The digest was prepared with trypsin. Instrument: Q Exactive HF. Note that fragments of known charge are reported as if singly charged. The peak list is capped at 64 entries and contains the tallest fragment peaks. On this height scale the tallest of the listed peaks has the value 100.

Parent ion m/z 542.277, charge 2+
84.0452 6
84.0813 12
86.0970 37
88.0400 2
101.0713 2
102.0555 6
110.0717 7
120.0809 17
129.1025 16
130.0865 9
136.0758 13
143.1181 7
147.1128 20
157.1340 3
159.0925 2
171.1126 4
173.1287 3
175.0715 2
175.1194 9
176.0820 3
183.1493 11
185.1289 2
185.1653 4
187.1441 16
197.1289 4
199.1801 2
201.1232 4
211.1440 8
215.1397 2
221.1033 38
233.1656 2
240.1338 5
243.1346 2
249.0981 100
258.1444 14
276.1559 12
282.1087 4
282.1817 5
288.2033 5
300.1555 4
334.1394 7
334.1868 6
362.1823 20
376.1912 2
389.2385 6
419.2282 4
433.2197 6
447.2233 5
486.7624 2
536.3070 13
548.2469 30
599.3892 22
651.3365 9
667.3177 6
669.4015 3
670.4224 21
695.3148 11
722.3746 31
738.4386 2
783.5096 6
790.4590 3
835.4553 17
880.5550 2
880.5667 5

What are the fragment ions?
147.1128 y1 +K; 276.1559 y2 +E; 389.2385 y3 +L; 536.3070 y4 +F; 651.3365 y5 +D; 722.3746 y6 +A; 835.4553 y7 +I; 486.7624 y8^2 +H; 249.0981 b2 +(pyro)-QH; 362.1823 b3 +I; 433.2197 b4 +A; 548.2469 b5 +D; 695.3148 b6 +F; 129.1025 y1-18; 130.0865 y1-17; 258.1444 y2-18; 84.0452 a1; 221.1033 a2; 334.1868 a3; 667.3177 a6; 157.1340 int IA-28; 185.1289 int IA; 215.1397 int LE-28; 243.1346 int LE; 300.1555 int IAD; 334.1394 int ADF; 447.2233 int IADF; 84.0813 K-17 immonium; 86.0970 L/I immonium; 88.0400 D immonium; 101.0713 Q immonium; 102.0555 E immonium; 110.0717 H immonium; 120.0809 F immonium

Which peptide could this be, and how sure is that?
#1 (pyro)-QHIADFLEK 0.99

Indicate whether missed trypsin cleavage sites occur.
None present.